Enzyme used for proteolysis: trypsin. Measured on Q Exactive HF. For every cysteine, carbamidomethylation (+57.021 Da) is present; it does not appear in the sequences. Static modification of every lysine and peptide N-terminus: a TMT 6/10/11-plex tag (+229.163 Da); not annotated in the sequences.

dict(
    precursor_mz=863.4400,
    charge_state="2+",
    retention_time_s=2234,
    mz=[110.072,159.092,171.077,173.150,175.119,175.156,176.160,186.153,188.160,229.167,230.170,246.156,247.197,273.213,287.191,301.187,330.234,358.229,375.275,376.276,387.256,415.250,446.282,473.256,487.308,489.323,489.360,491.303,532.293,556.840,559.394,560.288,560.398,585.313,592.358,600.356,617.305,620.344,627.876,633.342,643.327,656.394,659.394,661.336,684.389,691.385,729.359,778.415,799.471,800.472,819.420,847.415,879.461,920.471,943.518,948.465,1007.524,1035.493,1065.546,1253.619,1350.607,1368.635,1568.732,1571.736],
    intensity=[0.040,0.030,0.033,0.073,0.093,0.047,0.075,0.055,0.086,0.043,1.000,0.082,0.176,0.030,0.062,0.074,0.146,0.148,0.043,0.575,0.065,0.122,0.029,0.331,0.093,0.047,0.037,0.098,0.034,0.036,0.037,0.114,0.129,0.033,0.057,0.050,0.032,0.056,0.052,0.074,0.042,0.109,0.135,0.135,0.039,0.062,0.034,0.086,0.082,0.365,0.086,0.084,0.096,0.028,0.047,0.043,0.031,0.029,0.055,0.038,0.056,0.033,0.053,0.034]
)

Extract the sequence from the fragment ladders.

Neutral mass 1724.865 Da (precursor m/z 863.4400, 2+).

In the y series, reading runs from the C-terminus and begins at water plus a proton (19.018):
y1 376.276: +357.258 = K(+229.16)
y2 491.303: +115.027 = D
y3 620.344: +129.041 = E
y4 691.385: +71.041 = A
y5 778.415: +87.030 = S
y6 879.461: +101.046 = T
y7 1065.546: +186.085 = W
y9 1253.619: +188.073 = a gap that could be G + M, or S + T
y10 1368.635: +115.016 = D
From the last y ion to the intact peptide (MH+): 357.24 = Q with the terminal +229.16

The b ladder begins at 1.007 (a proton) and is read from the N-terminus:
b1 358.229: +357.222 = Q with the terminal +229.16
b2 473.256: +115.027 = D
b3 560.288: +87.032 = S
b4 661.336: +101.048 = T
b5 847.415: +186.079 = W
b6 948.465: +101.050 = T
b7 1035.493: +87.028 = S
b? 1350.607: +315.114 = a gap that could be E + W
Whole peptide (MH+, less water) minus the last b ion: 357.26 = K(+229.16)

Answer: the peptide is QDSTWTSAEDK, with calculated mass 1724.862 Da.

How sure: confident
Marked peaks: 159.092 -> Imm-W | 230.170 -> intact tag | 330.234 -> a1 | 358.229 -> b1 | 376.276 -> y1 | 473.256 -> b2 | 491.303 -> y2 | 532.293 -> a3 | 560.288 -> b3 | 620.344 -> y3 | 633.342 -> a4 | 643.327 -> b4-H2O | 661.336 -> b4 | 691.385 -> y4 | 778.415 -> y5 | 819.420 -> a5 | 847.415 -> b5 | 879.461 -> y6 | 920.471 -> a6 | 948.465 -> b6 | 1035.493 -> b7 | 1065.546 -> y7 | 1253.619 -> y9 | 1350.607 -> b10 | 1368.635 -> y10